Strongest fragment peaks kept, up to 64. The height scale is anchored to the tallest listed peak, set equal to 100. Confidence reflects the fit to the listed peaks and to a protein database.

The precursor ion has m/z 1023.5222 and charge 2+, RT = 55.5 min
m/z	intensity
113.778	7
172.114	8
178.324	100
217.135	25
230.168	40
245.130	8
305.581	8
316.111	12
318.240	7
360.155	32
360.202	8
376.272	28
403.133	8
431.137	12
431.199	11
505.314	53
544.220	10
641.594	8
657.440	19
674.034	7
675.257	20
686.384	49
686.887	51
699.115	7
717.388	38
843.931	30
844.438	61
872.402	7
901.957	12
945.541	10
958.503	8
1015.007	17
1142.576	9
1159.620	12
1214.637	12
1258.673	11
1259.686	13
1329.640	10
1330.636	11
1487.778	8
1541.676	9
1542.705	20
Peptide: MLDAEDIVNTARPDEK[TMT6plex] (prob. 0.99)
PTMs: a TMT 6/10/11-plex tag on K16; Elemental formula: C83[13C]4H145N22[15N]O31S; Mass error: -0.2 ppm; Share of listed intensity explained: 59%; Backbone bonds with an ion: 9 of 15; Protein: Alpha-actinin-4 (ACTN4, O43707); Location: 240-255; Observed mass: 2045.030 Da; Stretches of unproven order: M1-L2, E5-D6, N9-R12, P13-D14
Fragment ions:
217.135: a2
230.168: whole tag
245.130: b2
316.111: internal DAE
360.155: b3
376.272: y1
431.137: internal DAED
431.199: b4
505.314: y2
675.257: b6
686.384: y10++
686.887: y10++ isotope
717.388: y4
843.931: y13++
1015.007: precursor-NH3++
1142.576: y8-NH3
1159.620: y8
1258.673: y9
1259.686: y9 isotope
1329.640: b12
1330.636: b12 isotope

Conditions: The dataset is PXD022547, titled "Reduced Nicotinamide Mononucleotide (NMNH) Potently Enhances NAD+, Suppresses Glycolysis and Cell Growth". Sample from Homo sapiens. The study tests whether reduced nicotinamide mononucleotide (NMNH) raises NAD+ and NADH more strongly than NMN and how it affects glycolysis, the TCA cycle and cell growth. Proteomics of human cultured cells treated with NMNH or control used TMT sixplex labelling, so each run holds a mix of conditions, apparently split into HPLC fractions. Conditions of this sample: material: cultured cells. Enzymatic digestion was performed using trypsin. Precursors were fragmented using HCD; instrument: Orbitrap Fusion Lumos.